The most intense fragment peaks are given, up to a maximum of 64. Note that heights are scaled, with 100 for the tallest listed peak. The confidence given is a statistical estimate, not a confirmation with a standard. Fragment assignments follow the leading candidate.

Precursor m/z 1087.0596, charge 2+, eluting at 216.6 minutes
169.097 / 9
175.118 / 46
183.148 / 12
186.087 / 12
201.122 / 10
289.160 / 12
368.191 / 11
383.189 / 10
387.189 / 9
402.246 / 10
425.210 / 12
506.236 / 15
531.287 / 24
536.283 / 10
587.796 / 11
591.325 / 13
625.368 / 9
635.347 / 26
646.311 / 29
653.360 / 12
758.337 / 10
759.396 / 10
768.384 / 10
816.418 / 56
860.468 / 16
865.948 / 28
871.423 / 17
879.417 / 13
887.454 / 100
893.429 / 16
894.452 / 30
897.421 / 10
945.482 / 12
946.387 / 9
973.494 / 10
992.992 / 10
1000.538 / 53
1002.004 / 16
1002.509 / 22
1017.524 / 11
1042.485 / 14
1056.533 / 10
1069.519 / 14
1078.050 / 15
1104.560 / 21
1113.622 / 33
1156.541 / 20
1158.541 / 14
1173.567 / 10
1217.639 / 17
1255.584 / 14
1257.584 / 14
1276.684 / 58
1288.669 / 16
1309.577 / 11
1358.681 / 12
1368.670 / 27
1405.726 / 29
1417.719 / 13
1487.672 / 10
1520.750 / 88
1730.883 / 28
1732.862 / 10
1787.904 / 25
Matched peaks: 175.118 y1 +R, 289.160 y2 +N, 402.246 y3 +I, 531.287 y4 +E, 646.311 y5 +D, 759.396 y6 +L, 816.418 y7 +G, 887.454 y8 +A, 1000.538 y9 +I, 1113.622 y10 +L, 1276.684 y11 +Y, 1405.726 y12 +E, 1520.750 y13 +D, 1730.883 y15 +PL, 865.948 y15++, 1787.904 y16 +G, 894.452 y16++, 973.494 y18++ +GT, 1002.004 y19++ +G, 653.360 b8, 768.384 b9 +D, 897.421 b10 +E, 1173.567 b12 +YL, 992.992 y19-H2O++, 368.191 b5-H2O, 425.210 b6-H2O, 635.347 b8-H2O, 879.417 b10-H2O, 1042.485 b11-H2O, 625.368 a8, 1078.050 precursor-H2O++, 186.087 int AGG, 383.189 int GPLD, 1002.509 y19++ 13C
Best match: VAGGTGPLDEYLIAGLDEINR (near certain, 99%)
PTMs: none | Chemical formula: C95H153N25O33 | Calculated mass: 2172.1063 Da | Share of listed intensity explained: 69% | Cleavages seen: 17 of 20 | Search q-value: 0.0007 | Peptide ends: one end was not made by the enzyme | Residues whose order the peaks leave open: V1-A2, G4-T5, P7-L8

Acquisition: Peptides were generated by digestion with trypsin. Instrument and fragmentation method: Q Exactive, HCD.